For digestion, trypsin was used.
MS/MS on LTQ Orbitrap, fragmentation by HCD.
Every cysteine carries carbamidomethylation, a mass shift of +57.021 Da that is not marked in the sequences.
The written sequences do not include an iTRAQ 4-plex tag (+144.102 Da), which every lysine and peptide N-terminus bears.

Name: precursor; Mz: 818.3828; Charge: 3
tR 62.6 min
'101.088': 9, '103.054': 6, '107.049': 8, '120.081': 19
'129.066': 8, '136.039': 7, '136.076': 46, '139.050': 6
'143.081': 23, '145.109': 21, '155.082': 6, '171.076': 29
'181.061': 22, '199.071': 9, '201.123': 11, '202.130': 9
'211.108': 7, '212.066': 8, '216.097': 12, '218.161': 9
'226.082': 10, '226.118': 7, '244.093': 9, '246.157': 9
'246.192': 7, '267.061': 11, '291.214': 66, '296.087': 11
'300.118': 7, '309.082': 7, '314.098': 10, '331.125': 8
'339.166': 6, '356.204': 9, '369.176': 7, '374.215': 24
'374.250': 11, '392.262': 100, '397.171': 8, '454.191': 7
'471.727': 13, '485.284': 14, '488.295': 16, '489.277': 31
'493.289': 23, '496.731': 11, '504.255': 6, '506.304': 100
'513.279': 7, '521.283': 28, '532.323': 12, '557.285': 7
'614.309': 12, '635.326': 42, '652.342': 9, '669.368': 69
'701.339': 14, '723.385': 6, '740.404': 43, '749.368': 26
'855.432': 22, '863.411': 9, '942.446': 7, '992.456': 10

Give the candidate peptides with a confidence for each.
TQFNNNEYSQDLDAYNTK
Match confidence: firm, 99%

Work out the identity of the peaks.
120.081 = immonium F, 136.076 = immonium Y, 145.109 = whole tag, 216.097 = int(SQ), 218.161 = a1, 226.082 = int(NE-H2O), 244.093 = int(NE), 246.157 = b1, 291.214 = y1, 331.125 = int(SQD), 356.204 = b2-H2O, 374.215 = b2, 374.250 = y2-H2O, 392.262 = y2, 488.295 = y3-H2O, 489.277 = y3-NH3, 493.289 = a3, 504.255 = b3-NH3, 506.304 = y3, 521.283 = b3, 635.326 = b4, 652.342 = y4-NH3, 669.368 = y4, 723.385 = y5-NH3, 740.404 = y5, 749.368 = b5, 855.432 = y6, 863.411 = b6, 992.456 = b7

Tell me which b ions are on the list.
b1, b2, b3, b4, b5, b6 and b7.

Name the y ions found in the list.
y1, y2, y3, y4, y5 and y6.

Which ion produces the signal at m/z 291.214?
For m/z 291.214, the assignment is y1: the last residue (K), charge 1+.